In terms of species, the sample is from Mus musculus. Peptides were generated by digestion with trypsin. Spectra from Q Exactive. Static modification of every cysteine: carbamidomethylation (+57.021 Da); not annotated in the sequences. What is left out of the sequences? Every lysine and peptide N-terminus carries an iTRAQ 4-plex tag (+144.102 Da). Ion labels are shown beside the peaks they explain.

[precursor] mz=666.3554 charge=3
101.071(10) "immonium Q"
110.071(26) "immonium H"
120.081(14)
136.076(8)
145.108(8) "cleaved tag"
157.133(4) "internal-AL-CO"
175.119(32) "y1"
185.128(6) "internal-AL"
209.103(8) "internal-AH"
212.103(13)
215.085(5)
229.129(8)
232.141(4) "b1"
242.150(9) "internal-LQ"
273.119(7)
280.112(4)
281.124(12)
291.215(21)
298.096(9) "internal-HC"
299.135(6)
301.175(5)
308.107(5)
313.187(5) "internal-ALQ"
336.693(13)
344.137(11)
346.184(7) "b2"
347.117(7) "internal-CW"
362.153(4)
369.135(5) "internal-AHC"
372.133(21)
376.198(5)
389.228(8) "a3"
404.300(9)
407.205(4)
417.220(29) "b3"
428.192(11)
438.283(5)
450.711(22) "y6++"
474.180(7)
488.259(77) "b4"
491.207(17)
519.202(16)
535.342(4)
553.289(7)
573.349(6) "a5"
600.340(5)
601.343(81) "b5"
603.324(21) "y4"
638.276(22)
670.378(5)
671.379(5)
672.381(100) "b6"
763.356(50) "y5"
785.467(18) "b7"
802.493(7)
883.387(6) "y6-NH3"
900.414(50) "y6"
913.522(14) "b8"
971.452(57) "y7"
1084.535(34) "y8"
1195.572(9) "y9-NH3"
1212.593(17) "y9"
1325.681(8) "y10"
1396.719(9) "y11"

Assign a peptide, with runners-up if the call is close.
  SNAALALQLAHCWLER 0.99

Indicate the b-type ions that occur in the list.
b1, b2, b3, b4, b5, b6, b7 and b8.